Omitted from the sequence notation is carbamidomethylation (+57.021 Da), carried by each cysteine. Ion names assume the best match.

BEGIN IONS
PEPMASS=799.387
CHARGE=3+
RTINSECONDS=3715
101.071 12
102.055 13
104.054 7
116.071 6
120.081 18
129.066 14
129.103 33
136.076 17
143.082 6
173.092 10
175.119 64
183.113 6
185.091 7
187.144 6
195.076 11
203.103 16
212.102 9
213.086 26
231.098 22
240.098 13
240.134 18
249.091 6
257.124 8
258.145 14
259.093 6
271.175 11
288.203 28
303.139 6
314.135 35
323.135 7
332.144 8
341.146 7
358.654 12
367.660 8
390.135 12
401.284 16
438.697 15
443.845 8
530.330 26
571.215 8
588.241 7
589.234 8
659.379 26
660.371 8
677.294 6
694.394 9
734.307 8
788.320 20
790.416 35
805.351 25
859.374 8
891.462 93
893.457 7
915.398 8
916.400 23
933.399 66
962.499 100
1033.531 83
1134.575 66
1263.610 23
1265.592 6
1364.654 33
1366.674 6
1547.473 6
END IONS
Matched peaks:
* 101.071 = a1
* 102.055 = imm E
* 104.054 = imm M
* 129.066 = int(AG)
* 143.082 = int(AA)
* 173.092 = int(TA)
* 175.119 = y1
* 203.103 = int(TE-CO)
* 213.086 = int(TE-H2O)
* 231.098 = int(TE)
* 240.098 = b2-NH3
* 240.134 = int(GVT-H2O)
* 249.091 = int(TM(+15.99))
* 257.124 = b2
* 258.145 = int(GVT)
* 259.093 = int(EE)
* 271.175 = y2-NH3
* 288.203 = y2
* 314.135 = int(TET-H2O)
* 332.144 = int(TET)
* 341.146 = b3-NH3
* 390.135 = int(MEE)
* 401.284 = y3
* 530.330 = y4
* 588.241 = b5-H2O
* 589.234 = b5-NH3
* 659.379 = y5
* 734.307 = b6
* 788.320 = b7-NH3
* 790.416 = y6
* 805.351 = b7
* 859.374 = b8-NH3
* 891.462 = y7
* 915.398 = b9-H2O
* 916.400 = b9-NH3
* 933.399 = b9
* 962.499 = y8
* 1033.531 = y9
* 1134.575 = y10
* 1263.610 = y11
* 1364.654 = y12
Best hit: QQTM(+15.99)TQAAGVTETAATMEEIIR
Conf.: 99%
Modifications: oxidation on M4; Chemical formula: C97H166N28O38S2; Theoretical neutral mass: 2395.1359 Da; Intensity explained: 82%; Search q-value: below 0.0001; Order not shown by the fragments: T3-Q6, A8-G9

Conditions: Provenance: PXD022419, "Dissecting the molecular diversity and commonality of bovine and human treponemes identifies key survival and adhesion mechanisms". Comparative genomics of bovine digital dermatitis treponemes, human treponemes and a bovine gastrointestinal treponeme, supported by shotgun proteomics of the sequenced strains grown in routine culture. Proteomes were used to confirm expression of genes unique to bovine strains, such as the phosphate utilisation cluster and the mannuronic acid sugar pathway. Sample conditions: material: cell pellet. Cleaved with trypsin. The instrument was Q Exactive.